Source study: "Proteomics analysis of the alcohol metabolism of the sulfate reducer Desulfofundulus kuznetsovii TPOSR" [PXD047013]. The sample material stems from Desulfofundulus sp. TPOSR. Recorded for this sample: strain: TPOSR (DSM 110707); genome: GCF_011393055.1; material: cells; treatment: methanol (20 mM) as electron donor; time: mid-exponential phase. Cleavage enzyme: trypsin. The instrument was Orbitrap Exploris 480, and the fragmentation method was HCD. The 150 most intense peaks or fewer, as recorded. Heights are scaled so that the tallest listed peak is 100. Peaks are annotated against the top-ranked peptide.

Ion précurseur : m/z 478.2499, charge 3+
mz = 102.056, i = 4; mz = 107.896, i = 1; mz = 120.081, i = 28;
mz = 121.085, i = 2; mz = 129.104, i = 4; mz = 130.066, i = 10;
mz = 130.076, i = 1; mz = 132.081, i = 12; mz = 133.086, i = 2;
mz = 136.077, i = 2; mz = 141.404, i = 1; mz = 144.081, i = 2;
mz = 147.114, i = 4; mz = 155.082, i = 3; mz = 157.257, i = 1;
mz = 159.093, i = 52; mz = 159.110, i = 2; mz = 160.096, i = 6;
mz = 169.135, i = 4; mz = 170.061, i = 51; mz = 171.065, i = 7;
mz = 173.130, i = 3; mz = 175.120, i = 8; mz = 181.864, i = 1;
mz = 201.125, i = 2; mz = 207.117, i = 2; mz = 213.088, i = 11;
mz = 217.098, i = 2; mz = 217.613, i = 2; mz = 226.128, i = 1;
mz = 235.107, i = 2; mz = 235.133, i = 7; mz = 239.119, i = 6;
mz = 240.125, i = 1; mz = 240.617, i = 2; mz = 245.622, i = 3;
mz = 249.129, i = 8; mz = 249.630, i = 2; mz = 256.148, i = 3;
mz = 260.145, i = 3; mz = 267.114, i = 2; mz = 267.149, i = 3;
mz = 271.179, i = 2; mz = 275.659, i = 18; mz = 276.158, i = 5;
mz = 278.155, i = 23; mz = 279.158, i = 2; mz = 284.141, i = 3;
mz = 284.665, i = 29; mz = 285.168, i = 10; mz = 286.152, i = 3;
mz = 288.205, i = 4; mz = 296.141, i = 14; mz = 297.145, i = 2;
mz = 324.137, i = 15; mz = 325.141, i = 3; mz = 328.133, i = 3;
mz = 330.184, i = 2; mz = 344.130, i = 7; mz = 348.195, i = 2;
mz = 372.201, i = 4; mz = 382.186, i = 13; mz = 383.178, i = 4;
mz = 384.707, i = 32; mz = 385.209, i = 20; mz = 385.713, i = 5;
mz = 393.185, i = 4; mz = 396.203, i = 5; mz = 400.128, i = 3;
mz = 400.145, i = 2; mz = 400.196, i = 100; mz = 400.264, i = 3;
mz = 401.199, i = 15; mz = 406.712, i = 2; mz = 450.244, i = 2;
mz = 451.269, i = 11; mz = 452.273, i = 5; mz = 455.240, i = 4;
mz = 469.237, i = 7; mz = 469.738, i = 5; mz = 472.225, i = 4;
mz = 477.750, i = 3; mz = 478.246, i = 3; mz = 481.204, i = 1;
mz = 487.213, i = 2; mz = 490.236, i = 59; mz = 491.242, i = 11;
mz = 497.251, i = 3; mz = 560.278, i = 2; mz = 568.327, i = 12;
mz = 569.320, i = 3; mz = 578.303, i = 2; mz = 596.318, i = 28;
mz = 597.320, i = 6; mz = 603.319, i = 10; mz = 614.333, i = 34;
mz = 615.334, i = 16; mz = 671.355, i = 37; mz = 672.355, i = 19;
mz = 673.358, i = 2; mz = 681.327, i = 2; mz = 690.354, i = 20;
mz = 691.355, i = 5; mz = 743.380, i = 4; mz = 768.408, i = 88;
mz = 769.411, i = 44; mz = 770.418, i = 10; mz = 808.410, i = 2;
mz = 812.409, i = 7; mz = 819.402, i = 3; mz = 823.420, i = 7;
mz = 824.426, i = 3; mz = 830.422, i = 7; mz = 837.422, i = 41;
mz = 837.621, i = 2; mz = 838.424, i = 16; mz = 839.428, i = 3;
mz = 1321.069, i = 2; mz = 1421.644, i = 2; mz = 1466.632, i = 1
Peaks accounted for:
- 400.196: b3+
- 490.236: y4+
- 837.422: y7+
- 120.081: immonium F
- 596.318: b5+
- 278.155: y2+
- 690.354: y6+
- 838.424: y7+ 13C
- 401.199: b3+ 13C
- 382.186: b3-H2O+
- 568.327: a5+
- 213.088: int. PD
- 491.242: y4+ 13C
- 603.319: y5+
- 249.129: b4++
- 812.409: b7-H2O+
- 830.422: b7+
- 344.130: int. PDM
- 597.320: b5+ 13C
- 691.355: y6+ 13C
- 129.104: y1-H2O+
- 102.056: a1+
- 147.114: y1+
- 472.225: y4-H2O+
- 743.380: b6+
- 393.185: y3+
- 372.201: b6++
- 497.251: b4+
- 245.622: y4++
- 286.152: b2+
- 173.130: int. SL-CO
- 839.428: y7+ 13C2
- 819.402: y7-H2O+
- 478.246: p+++
- 260.145: y2-H2O+
- 330.184: int. FSL-H2O
- 249.630: b4++ 13C
- 279.158: y2+ 13C
- 240.617: b4-NH3++
- 348.195: int. FSL
- 201.125: int. SL
- 578.303: b10++
- 121.085: immonium F 13C
- 406.712: b7-H2O++
- 240.125: b4-H2O++
Suggested sequence: ERNPVFSLPDMK
Reliability: 99%
PTMs: none
Formula: C63H101N17O19S
Error: +6.9 ppm
Matched intensity: 42%
Bond coverage: 10 of 11
Measured neutral mass: 1431.728 Da
Order not shown by the fragments: E1-R2
Likely interfering peptide: WPGYYIR (2+, m/z 477.75): y1+ 175.120, b2+ 284.141, y2+ 288.205, y3+ 451.269, y4+ 614.333, y5+ 671.355, y6+ 768.408